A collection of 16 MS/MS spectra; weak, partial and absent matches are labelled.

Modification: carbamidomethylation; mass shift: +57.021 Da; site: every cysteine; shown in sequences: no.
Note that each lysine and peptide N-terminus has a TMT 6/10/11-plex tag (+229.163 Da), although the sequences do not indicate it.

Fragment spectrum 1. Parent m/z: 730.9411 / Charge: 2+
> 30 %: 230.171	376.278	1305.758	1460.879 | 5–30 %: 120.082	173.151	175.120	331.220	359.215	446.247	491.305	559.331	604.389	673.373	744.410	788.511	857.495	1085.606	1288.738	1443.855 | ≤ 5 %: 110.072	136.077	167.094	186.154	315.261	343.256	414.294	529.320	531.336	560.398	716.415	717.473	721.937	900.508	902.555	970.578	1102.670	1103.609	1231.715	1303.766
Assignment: ESLNALLDK, 99%
Calculated mass: 1459.8652 Da
Marked peaks: 376.278 -> y1 | 491.305 -> y2 | 604.389 -> y3 | 717.473 -> y4 | 788.511 -> y5 | 902.555 -> y6 | 1102.670 -> y8 | 359.215 -> b1 | 446.247 -> b2 | 559.331 -> b3 | 673.373 -> b4 | 744.410 -> b5 | 857.495 -> b6 | 970.578 -> b7 | 1085.606 -> b8 | 331.220 -> a1 | 531.336 -> a3 | 716.415 -> a5 | 721.937 -> p-H2O^2 | 1460.879 -> p | 230.171 -> intact tag

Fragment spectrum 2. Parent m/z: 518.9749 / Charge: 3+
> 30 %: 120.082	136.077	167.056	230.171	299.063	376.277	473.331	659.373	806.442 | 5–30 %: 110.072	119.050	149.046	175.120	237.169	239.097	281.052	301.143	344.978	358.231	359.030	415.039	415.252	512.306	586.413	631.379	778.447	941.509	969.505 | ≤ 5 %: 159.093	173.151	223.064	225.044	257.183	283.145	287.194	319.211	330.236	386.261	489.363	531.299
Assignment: GAGPFFYLPK, 99%
Calculated mass: 1553.9012 Da
Protein: Malate synthase (aceB, Q0K9K7)
Position in protein: 203-212
Marked peaks: 376.277 -> y1 | 473.331 -> y2 | 237.169 -> y2^2 | 586.413 -> y3 | 287.194 -> b1 | 358.231 -> b2 | 415.252 -> b3 | 512.306 -> b4 | 659.373 -> b5 | 806.442 -> b6 | 969.505 -> b7 | 330.236 -> a2 | 631.379 -> a5 | 778.447 -> a6 | 941.509 -> a7 | 120.082 -> F immonium | 136.077 -> Y immonium | 230.171 -> intact tag

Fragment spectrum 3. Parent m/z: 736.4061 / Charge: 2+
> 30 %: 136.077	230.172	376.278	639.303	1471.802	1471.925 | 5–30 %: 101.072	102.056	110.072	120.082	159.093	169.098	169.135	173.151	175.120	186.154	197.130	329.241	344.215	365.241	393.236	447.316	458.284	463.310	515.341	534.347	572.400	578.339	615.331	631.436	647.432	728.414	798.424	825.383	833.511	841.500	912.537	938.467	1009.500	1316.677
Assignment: YMDWLASK, 99%
Calculated mass: 1470.7947 Da
Protein: 2-aminoethylphosphonate ABC transporter substrate-binding protein (H16_B1950, Q0JZU2)
Position in protein: 273-280
Marked peaks: 376.278 -> y1 | 463.310 -> y2 | 534.347 -> y3 | 647.432 -> y4 | 833.511 -> y5 | 393.236 -> b1 | 639.303 -> b3 | 825.383 -> b4 | 938.467 -> b5 | 1009.500 -> b6 | 365.241 -> a1 | 1471.802 -> p | 136.077 -> Y immonium | 159.093 -> W immonium | 230.172 -> intact tag

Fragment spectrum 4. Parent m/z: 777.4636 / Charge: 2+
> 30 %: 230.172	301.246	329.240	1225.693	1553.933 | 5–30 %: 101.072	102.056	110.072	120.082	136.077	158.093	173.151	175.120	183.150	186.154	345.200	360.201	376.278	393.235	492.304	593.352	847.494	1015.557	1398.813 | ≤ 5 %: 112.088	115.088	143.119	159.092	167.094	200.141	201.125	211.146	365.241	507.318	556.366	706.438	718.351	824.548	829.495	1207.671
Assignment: VPLTALLQEQGR, 90%
Calculated mass: 1552.9140 Da
Marked peaks: 175.120 -> y1 | 360.201 -> y3 | 1015.557 -> y9 | 1225.693 -> y11 | 329.240 -> b1 | 824.548 -> b6 | 158.093 -> y1-NH3 | 301.246 -> a1 | 1553.933 -> p | 101.072 -> Q immonium | 102.056 -> E immonium | 112.088 -> R-NH3 immonium | 230.172 -> intact tag

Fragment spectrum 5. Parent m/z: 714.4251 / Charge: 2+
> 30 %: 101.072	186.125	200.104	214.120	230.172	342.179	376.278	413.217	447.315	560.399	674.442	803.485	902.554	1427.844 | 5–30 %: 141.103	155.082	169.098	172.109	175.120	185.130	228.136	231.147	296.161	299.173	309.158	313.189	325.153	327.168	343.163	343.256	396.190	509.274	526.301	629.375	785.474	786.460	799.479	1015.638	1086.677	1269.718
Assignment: LVELDAAQLAR, 45%; alternatively IVELDAAQLAR, 45%
Mass alone cannot separate the I and L versions.
Marked peaks, taking the likeliest candidate: 175.120 -> y1 | 629.375 -> y6 | 343.256 -> b1 | 799.479 -> b5 | 1427.844 -> p | 101.072 -> Q immonium | 230.172 -> intact tag

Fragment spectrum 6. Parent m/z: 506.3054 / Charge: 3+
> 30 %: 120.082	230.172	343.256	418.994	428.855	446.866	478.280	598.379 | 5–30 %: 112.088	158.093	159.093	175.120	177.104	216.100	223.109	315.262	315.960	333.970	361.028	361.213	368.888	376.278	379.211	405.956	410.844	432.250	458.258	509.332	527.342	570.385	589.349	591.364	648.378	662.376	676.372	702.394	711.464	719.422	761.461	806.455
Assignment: LPSALSQIVGFR, 99%
Calculated mass: 1515.8976 Da
Protein: ADP-L-glycero-D-manno-heptose-6-epimerase (hldD, Q0KDH0)
Position in protein: 154-165
Marked peaks: 175.120 -> y1 | 379.211 -> y3 | 478.280 -> y4 | 591.364 -> y5 | 719.422 -> y6 | 806.455 -> y7 | 343.256 -> b1 | 527.342 -> b3 | 598.379 -> b4 | 711.464 -> b5 | 158.093 -> y1-NH3 | 702.394 -> y6-NH3 | 509.332 -> b3-H2O | 315.262 -> a1 | 570.385 -> a4 | 216.100 -> SQ internal | 112.088 -> R-NH3 immonium | 120.082 -> F immonium | 230.172 -> intact tag

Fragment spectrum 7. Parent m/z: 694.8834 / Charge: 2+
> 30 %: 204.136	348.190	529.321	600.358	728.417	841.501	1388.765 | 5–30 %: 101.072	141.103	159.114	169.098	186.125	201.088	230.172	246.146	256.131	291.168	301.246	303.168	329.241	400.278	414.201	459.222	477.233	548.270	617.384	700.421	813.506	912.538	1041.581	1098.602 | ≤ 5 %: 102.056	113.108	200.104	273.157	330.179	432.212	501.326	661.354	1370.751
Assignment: SINSPLASSAGR, 65%
Marked peaks: 477.233 -> y5 | 548.270 -> y6 | 661.354 -> y7 | 728.417 -> b5 | 841.501 -> b6 | 912.538 -> b7 | 459.222 -> y5-H2O | 1388.765 -> p

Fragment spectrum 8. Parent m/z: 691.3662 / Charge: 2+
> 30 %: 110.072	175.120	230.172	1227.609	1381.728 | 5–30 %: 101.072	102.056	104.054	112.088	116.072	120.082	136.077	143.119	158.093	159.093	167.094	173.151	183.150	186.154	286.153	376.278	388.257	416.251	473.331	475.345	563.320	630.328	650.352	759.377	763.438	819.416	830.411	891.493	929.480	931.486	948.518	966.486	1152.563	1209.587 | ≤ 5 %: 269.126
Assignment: WFSLQGMQR, 99%
Calculated mass: 1380.7175 Da
Protein: Aminopeptidase N (pepN, Q0KCX9)
Position in protein: 769-777
Marked peaks: 175.120 -> y1 | 819.416 -> y7 | 966.486 -> y8 | 416.251 -> b1 | 563.320 -> b2 | 650.352 -> b3 | 763.438 -> b4 | 891.493 -> b5 | 948.518 -> b6 | 158.093 -> y1-NH3 | 286.153 -> y2-NH3 | 931.486 -> b6-NH3 | 388.257 -> a1 | 1381.728 -> p | 101.072 -> Q immonium | 104.054 -> M immonium | 112.088 -> R-NH3 immonium | 120.082 -> F immonium | 159.093 -> W immonium | 230.172 -> intact tag

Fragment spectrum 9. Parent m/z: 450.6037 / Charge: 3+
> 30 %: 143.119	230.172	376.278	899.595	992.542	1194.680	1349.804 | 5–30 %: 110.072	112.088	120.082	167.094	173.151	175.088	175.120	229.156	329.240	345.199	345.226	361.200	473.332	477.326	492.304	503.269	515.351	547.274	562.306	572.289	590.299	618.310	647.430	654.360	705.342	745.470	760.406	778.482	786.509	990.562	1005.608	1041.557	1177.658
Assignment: EGSSIGLTK, 90%
Calculated mass: 1348.7968 Da
Protein: D-alanine--D-alanine ligase (ddl, Q0K6M6)
Position in protein: 153-161
Marked peaks: 376.278 -> y1 | 477.326 -> y2 | 647.430 -> y4 | 503.269 -> b3 | 590.299 -> b4 | 760.406 -> b6 | 572.289 -> b4-H2O | 562.306 -> a4 | 1349.804 -> p | 230.172 -> intact tag

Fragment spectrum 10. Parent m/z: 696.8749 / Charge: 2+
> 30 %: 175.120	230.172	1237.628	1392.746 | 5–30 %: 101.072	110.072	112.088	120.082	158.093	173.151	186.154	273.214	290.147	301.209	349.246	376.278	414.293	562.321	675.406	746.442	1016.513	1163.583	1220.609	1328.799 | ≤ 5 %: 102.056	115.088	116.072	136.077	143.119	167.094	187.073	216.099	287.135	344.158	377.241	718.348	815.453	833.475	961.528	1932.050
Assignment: FGGAIASQAGER, 99%
Calculated mass: 1391.7360 Da
Marked peaks: 175.120 -> y1 | 718.348 -> y7 | 1016.513 -> y11 | 377.241 -> b1 | 562.321 -> b4 | 675.406 -> b5 | 746.442 -> b6 | 833.475 -> b7 | 961.528 -> b8 | 158.093 -> y1-NH3 | 287.135 -> y2-NH3 | 344.158 -> y3-NH3 | 349.246 -> a1 | 1392.746 -> p | 101.072 -> Q immonium | 102.056 -> E immonium | 112.088 -> R-NH3 immonium | 120.082 -> F immonium | 230.172 -> intact tag

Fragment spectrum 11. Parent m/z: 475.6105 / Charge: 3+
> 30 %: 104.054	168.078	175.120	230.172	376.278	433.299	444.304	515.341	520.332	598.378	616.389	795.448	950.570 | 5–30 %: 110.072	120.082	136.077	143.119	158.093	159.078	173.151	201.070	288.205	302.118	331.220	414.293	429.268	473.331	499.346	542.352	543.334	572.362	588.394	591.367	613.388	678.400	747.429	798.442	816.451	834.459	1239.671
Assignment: TLATMSASGK, 99%
Calculated mass: 1423.8110 Da
Protein: Acetylornithine aminotransferase (argD, Q0K7C1)
Position in protein: 138-147
Marked peaks: 376.278 -> y1 | 433.299 -> y2 | 520.332 -> y3 | 591.367 -> y4 | 678.400 -> y5 | 331.220 -> b1 | 444.304 -> b2 | 515.341 -> b3 | 616.389 -> b4 | 747.429 -> b5 | 834.459 -> b6 | 598.378 -> b4-H2O | 816.451 -> b6-H2O | 588.394 -> a4 | 159.078 -> SA internal | 104.054 -> M immonium | 230.172 -> intact tag

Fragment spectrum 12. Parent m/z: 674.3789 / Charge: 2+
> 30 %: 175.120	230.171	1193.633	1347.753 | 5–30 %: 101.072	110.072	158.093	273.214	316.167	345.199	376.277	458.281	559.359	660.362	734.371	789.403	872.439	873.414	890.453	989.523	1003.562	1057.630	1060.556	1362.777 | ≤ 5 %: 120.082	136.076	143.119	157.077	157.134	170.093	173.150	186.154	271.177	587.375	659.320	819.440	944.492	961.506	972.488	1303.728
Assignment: DLAMETVAIR, 99%
Calculated mass: 1346.7431 Da
Protein: Uracil phosphoribosyltransferase (upp, A0AAE5ZLC1)
Position in protein: 66-75
Marked peaks: 175.120 -> y1 | 559.359 -> y5 | 819.440 -> y7 | 1003.562 -> y9 | 345.199 -> b1 | 458.281 -> b2 | 660.362 -> b4 | 789.403 -> b5 | 890.453 -> b6 | 989.523 -> b7 | 1060.556 -> b8 | 158.093 -> y1-NH3 | 271.177 -> y2-NH3 | 872.439 -> b6-H2O | 1347.753 -> p | 230.171 -> intact tag

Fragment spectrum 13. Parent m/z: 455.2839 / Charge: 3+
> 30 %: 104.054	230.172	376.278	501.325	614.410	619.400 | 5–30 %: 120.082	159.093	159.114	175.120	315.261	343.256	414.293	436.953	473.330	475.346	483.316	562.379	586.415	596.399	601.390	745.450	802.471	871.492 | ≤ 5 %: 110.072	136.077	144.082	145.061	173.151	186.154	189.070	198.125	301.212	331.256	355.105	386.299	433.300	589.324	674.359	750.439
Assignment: LASLMGSVK, 99%
Calculated mass: 1362.8311 Da
Protein: Carbohydrate kinase family protein (H16_A3176, Q0K6X0)
Position in protein: 278-286
Marked peaks: 376.278 -> y1 | 475.346 -> y2 | 562.379 -> y3 | 619.400 -> y4 | 750.439 -> y5 | 343.256 -> b1 | 414.293 -> b2 | 501.325 -> b3 | 614.410 -> b4 | 745.450 -> b5 | 802.471 -> b6 | 601.390 -> y4-H2O | 483.316 -> b3-H2O | 596.399 -> b4-H2O | 871.492 -> b7-H2O | 315.261 -> a1 | 386.299 -> a2 | 473.330 -> a3 | 586.415 -> a4 | 145.061 -> GS internal | 189.070 -> MG internal | 104.054 -> M immonium | 230.172 -> intact tag

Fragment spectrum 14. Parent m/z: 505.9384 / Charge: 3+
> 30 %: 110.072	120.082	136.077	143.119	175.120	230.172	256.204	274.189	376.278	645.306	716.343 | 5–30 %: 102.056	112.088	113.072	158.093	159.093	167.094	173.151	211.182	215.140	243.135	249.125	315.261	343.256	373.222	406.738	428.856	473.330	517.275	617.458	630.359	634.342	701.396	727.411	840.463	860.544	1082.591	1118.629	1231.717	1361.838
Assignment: DAGGDAVALAGDVR, 99%
Calculated mass: 1514.7892 Da
Protein: Glucose 1-dehydrogenase (H16_B1297, Q0K1N7)
Position in protein: 52-65
Marked peaks: 175.120 -> y1 | 274.189 -> y2 | 517.275 -> y5 | 630.359 -> y6 | 701.396 -> y7 | 645.306 -> b5 | 716.343 -> b6 | 158.093 -> y1-NH3 | 112.088 -> R-NH3 immonium | 230.172 -> intact tag

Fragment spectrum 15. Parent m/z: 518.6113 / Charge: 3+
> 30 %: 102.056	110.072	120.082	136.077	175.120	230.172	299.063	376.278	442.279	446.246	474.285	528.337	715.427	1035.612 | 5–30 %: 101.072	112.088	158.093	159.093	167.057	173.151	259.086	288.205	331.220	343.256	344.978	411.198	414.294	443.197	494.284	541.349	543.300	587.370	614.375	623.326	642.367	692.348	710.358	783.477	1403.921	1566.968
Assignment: TYESEGALWLR, 99%
Calculated mass: 1552.8088 Da
Protein: Arginine--tRNA ligase (argS, Q0KFB0)
Position in protein: 291-301
Marked peaks: 175.120 -> y1 | 288.205 -> y2 | 474.285 -> y3 | 587.370 -> y4 | 715.427 -> y6 | 331.220 -> b1 | 494.284 -> b2 | 623.326 -> b3 | 710.358 -> b4 | 158.093 -> y1-NH3 | 692.348 -> b4-H2O | 102.056 -> E immonium | 112.088 -> R-NH3 immonium | 136.077 -> Y immonium | 159.093 -> W immonium | 230.172 -> intact tag

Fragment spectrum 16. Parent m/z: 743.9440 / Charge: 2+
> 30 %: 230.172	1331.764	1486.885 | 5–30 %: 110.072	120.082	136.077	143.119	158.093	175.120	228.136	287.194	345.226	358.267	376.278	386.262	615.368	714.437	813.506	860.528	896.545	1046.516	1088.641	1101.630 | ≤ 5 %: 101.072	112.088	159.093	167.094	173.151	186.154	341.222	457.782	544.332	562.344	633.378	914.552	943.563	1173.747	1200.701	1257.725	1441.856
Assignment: GVSAAVVTVEAVR, 99%
Calculated mass: 1485.8718 Da
Protein: ABC transporter permease (H16_A0289, Q0KEY1)
Position in protein: 329-341
Marked peaks: 175.120 -> y1 | 345.226 -> y3 | 943.563 -> y9 | 1101.630 -> y11 | 1200.701 -> y12 | 287.194 -> b1 | 386.262 -> b2 | 544.332 -> b4 | 615.368 -> b5 | 714.437 -> b6 | 813.506 -> b7 | 914.552 -> b8 | 158.093 -> y1-NH3 | 896.545 -> b8-H2O | 358.267 -> a2 | 1486.885 -> p | 341.222 -> AAVV internal | 112.088 -> R-NH3 immonium | 230.172 -> intact tag

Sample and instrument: The sample analysed here came from Cupriavidus necator H16. Enzyme: trypsin. Spectra from Q Exactive. The peak lists were processed by MaxQuant, which moves fragments of known charge to their 1+ m/z.